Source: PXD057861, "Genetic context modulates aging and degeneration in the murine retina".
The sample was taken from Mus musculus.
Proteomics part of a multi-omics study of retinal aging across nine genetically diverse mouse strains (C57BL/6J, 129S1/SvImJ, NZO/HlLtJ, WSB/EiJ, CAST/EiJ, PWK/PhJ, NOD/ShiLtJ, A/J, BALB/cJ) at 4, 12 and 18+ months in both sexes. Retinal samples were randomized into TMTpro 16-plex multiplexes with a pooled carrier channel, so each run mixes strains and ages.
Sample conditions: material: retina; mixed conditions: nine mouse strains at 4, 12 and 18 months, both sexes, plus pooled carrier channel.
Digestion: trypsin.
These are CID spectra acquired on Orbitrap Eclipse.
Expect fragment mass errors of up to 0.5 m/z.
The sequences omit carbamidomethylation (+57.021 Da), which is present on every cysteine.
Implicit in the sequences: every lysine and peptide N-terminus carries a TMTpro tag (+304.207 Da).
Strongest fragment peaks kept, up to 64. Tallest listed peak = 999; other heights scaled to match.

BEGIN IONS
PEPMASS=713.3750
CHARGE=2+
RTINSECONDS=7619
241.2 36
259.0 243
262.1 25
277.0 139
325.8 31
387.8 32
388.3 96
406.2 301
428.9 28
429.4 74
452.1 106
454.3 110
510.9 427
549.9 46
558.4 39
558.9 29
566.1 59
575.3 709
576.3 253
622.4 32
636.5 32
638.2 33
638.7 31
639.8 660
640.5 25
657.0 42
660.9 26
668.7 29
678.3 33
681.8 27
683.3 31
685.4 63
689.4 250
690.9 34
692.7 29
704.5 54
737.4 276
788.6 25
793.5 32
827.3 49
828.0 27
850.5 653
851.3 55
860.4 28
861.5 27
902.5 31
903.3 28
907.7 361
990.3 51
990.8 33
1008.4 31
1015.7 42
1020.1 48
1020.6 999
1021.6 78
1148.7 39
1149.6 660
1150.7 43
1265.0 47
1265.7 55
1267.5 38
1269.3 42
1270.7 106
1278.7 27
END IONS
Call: FADVLGLEEE [99%]
Modifications: only the fixed ones; Molecular formula: C58[13C]7H101N11[15N]2O22; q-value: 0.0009; Precursor neutral mass: 1424.735 Da; Cleavage: one end was not made by the enzyme; Order not fixed by the main ion series: F1-V4, G6-L7
Fragment annotation: y2-H2O (259.0), y2 (277.0), y3-H2O (388.3), y3 (406.2), y5 (576.3), y6 (689.4), precursor-H2O++ (704.5), b4 (737.4), b5 (850.5), b7 (1020.6), b7 13C (1021.6), b8 (1149.6), b8 13C (1150.7), b9 (1278.7)